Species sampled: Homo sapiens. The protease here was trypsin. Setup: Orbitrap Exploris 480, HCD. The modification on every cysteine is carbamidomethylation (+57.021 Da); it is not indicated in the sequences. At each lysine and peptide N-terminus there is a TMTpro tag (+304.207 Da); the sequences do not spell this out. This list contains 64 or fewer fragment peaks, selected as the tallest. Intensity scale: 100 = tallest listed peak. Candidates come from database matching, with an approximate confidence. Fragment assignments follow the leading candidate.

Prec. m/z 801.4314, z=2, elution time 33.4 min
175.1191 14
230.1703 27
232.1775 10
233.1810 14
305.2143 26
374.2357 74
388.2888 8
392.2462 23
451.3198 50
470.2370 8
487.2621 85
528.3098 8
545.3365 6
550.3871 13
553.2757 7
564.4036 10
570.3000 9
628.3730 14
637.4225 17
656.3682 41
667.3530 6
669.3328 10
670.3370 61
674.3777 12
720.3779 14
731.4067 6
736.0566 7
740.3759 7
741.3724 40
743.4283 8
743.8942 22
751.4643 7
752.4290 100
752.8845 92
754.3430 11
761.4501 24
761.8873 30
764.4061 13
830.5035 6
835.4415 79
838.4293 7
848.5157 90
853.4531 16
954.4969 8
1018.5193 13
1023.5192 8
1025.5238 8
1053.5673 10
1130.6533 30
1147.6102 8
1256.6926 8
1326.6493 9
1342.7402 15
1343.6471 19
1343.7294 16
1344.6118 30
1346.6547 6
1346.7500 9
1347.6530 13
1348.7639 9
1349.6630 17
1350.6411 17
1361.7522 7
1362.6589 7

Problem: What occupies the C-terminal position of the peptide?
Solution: The residue is lysine (K).

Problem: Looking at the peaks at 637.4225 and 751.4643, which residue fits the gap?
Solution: The gap equals 114.0418 and corresponds to asparagine (N), which has a residue mass of 114.0429.

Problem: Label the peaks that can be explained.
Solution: y1 451.3198 | y2 550.3871 | y3 637.4225 | y4 751.4643 | y5 848.5157 | y8 1130.6533 | b4 754.3430 | y5-H2O 830.5035 | b3-H3PO4 528.3098 | b4-H3PO4 656.3682 | b7-H3PO4 954.4969 | b8-H3PO4 1053.5673 | cleaved tag 305.2143

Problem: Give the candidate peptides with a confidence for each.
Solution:
1. S(ph)PGQPNSVK, probability 99%

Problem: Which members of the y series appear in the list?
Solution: y1, y2, y3, y4, y5 and y8.

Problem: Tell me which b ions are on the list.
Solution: b4.

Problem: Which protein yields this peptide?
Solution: RNA-binding protein 25 (RBM25, P49756), residues 677 to 685.

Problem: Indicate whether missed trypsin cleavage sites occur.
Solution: No missed cleavages.